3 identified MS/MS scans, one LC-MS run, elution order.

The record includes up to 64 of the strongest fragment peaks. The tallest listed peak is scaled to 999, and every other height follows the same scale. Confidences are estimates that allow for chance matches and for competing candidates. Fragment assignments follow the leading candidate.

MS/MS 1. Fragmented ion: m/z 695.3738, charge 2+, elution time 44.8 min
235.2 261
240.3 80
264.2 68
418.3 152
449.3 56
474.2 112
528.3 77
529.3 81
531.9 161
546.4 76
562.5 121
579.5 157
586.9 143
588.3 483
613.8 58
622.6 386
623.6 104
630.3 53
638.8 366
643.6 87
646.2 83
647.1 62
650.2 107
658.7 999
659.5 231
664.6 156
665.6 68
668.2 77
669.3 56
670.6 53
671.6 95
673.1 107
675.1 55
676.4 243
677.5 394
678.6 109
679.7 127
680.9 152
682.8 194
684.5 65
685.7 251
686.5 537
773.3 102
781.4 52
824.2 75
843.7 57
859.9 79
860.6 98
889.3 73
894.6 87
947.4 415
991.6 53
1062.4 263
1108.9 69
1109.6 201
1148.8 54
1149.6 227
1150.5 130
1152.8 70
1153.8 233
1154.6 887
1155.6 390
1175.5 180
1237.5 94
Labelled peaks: 686.5 is parent-H2O²⁺, 588.3 is y10²⁺, 947.4 is y8, 638.8 is y11²⁺, 1062.4 is y9, 1109.6 is b10, 1175.5 is y10, 531.9 is y9²⁺, 579.5 is y10-H2O²⁺, 418.3 is y3, 474.2 is y8²⁺, 773.3 is y6, 860.6 is y7, 1237.5 is b11, 529.3 is y4-NH3, 528.3 is y4-H2O, 546.4 is y4, 264.2 is y2-NH3
Peptide call: ITLDSSNLQHQK(+6) 99%

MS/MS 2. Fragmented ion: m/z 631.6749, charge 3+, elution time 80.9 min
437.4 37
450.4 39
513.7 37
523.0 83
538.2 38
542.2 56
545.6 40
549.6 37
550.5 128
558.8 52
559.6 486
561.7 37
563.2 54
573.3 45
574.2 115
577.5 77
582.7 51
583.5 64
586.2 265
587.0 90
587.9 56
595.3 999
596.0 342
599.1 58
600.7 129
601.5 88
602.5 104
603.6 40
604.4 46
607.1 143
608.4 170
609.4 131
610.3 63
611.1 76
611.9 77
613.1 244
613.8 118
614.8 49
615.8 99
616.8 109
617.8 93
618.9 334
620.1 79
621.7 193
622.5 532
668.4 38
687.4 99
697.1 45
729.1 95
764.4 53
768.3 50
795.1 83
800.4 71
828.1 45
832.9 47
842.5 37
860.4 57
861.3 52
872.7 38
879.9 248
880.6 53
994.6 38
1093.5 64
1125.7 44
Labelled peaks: 879.9 is y16²⁺, 574.2 is y6, 687.4 is y7, 729.1 is b12²⁺, 800.4 is y8, 1093.5 is b9, 764.4 is b13²⁺, 768.3 is b6, 1125.7 is y11, 450.4 is y9²⁺, 994.6 is b8, 437.4 is y5, 842.5 is b15²⁺
Peptide call: K(+6)WDTC(cam)APEVILHAVGGK(+6) 99%

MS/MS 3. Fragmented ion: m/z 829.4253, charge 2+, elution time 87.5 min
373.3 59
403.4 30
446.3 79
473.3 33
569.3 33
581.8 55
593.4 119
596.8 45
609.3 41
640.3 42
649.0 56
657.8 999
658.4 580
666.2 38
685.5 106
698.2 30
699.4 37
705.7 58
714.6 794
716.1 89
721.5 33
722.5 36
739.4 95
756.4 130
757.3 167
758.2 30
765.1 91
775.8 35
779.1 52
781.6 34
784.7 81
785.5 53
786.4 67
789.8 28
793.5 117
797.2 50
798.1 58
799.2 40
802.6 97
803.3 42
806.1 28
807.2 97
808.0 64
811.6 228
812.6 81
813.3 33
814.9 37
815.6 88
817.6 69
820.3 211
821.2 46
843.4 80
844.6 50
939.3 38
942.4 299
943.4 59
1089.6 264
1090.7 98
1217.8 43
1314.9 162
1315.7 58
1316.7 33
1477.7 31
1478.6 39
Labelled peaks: 657.8 is y10²⁺, 714.6 is y11²⁺, 942.4 is y7, 1089.6 is y8, 820.3 is parent-H2O²⁺, 1314.9 is y10, 756.4 is y5, 593.4 is y4, 1090.7 is y8 isotope, 739.4 is y5-NH3 or b12²⁺, 815.6 is b7, 843.4 is y6, 446.3 is y3, 943.4 is y7 isotope, 1315.7 is y10 isotope, 779.1 is y12²⁺, 1217.8 is y9, 699.4 is b6-NH3, 569.3 is b5, 1477.7 is b12
Peptide call: TELPQFVSYFQHR(+6) 99%

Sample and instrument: Sample from Mus musculus. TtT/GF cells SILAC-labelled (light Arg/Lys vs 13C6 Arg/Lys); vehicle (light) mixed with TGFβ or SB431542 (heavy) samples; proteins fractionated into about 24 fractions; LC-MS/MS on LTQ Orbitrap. Proteolysis: trypsin. Tandem mass spectra were obtained on LTQ Orbitrap. Expect fragment mass errors of up to 0.5 m/z.